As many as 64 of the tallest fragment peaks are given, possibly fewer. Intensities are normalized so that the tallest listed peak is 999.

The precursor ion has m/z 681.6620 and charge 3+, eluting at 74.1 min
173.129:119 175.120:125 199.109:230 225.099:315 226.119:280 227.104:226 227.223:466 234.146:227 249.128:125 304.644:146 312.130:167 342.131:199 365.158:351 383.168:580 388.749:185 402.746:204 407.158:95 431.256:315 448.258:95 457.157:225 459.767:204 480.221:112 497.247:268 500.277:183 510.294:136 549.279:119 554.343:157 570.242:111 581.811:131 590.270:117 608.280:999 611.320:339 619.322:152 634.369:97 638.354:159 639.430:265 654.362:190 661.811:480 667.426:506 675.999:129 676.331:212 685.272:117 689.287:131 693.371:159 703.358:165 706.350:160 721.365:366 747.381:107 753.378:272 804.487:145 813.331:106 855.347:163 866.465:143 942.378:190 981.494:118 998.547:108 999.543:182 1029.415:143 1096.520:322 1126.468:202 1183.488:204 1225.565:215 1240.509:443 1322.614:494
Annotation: 199.109 [int(PE-CO)], 225.099 [b2], 226.119 [int(PQ)], 227.104 [int(PE)], 234.146 [y2], 304.644 [b6(2+)], 312.130 [b3], 342.131 [int(PED)], 365.158 [b4-H2O], 383.168 [b4], 407.158 [int(DQY)], 457.157 [int(PEDD)], 480.221 [b5], 510.294 [y4], 570.242 [int(PEDDI)], 590.270 [b6-H2O], 608.280 [b6], 638.354 [y5], 661.811 [y11(2+)], 685.272 [int(PEDDID)], 693.371 [a7], 703.358 [b7-H2O], 721.365 [b7], 753.378 [y6], 866.465 [y7], 981.494 [y8], 1096.520 [y9], 1225.565 [y10], 1322.614 [y11]
Best hit: SHSAPQIPEDDIDQYLSK
Confidence: confident
Molecular formula: C88H135N23O33
Monoisotopic mass: 2041.9593 Da
Precursor mass error: +2.4 ppm
Explained intensity: 52%
Cleavages seen: 14 of 17
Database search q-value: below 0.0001
From protein: Nuclear protein localization protein 4 homolog (nploc4, Q7ZVI8)
Precursor neutral mass: 2041.964 Da

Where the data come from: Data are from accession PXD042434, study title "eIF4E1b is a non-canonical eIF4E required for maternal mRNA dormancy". The sample is from Danio rerio. The protease used was trypsin. Ion dissociation was performed by HCD.